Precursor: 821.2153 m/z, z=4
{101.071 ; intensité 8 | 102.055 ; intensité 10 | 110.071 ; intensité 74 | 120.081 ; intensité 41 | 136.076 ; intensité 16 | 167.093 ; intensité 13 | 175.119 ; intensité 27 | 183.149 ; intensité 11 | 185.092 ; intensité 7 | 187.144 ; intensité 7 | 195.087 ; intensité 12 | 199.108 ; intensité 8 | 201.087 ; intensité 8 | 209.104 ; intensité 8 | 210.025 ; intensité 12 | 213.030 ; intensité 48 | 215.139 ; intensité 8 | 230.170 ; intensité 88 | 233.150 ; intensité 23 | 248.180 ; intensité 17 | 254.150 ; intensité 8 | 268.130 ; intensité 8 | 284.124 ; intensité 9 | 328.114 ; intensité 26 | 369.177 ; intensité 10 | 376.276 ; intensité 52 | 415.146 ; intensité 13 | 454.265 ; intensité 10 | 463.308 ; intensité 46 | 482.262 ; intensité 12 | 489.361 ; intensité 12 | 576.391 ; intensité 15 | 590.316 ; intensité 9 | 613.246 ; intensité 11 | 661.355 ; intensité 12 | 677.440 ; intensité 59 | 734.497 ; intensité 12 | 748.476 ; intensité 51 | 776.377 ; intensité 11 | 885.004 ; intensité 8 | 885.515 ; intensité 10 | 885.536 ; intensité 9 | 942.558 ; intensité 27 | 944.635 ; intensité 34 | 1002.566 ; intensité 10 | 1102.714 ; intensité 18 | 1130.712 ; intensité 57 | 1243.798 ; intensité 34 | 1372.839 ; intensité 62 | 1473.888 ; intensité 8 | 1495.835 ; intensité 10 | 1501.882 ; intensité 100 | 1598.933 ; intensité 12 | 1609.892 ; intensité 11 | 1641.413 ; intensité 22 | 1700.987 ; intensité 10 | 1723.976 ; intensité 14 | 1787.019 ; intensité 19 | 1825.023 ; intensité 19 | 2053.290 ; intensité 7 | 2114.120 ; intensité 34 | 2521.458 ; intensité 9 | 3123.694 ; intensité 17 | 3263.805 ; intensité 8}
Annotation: 102.06 immonium E | 110.07 immonium H | 120.08 immonium F | 167.09 internal GH-CO | 185.09 internal SP | 187.14 internal TI-CO | 195.09 internal GH | 199.11 internal PT | 209.10 internal HA | 215.14 internal TI | 230.17 whole tag | 328.11 internal PDD | 376.28 y1 | 415.15 internal SPDD | 463.31 y2 | 576.39 y3 | 613.25 internal PTSPDD | 677.44 y4 | 734.50 b2 | 748.48 y5 | 885.00 b11-H2O(2+) | 885.54 y6 | 942.56 y7 | 944.64 b4 | 1102.71 a5 | 1130.71 b5 | 1243.80 b6 | 1372.84 b7 | 1473.89 a8 | 1495.84 y12 | 1501.88 b8 | 1598.93 b9 | 1641.41 precursor(2+) | 1787.02 b11 | 2114.12 b14
Best candidate: [+229.1629]-FK[+229.1629]PLWIEEPTSPDDILGHATISK[+229.1629], high
Mods: a TMT 6/10/11-plex tag on the N-terminus, a TMT 6/10/11-plex tag on K2 and a TMT 6/10/11-plex tag on K23
Calculated mass: 3280.8316 Da
Share of listed intensity explained: 72%
Bond coverage: 16 of 22
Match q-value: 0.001
Source protein: Mitochondrial enolase superfamily member 1 (ENOSF1, Q7L5Y1)
Species: Homo sapiens
Precursor neutral mass: 3280.832 Da
Order not fixed by the main ion series: F1-K2, P3-L4, T10-S11, P12-D14

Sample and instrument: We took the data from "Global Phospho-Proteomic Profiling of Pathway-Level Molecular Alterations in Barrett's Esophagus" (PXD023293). In terms of species, the sample is from Homo sapiens. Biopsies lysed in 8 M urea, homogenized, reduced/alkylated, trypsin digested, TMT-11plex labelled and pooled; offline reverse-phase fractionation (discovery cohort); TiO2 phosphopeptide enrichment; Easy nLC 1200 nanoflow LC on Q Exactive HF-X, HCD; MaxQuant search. Sample details: material: esophageal biopsy; multiplexed: Barrett's esophagus, paired adjacent normal and non-Barrett's control biopsies. The protease used was trypsin. Spectrometer: Q Exactive HF-X. Fragment peaks have been charge-reduced to 1+ wherever their charge could be determined.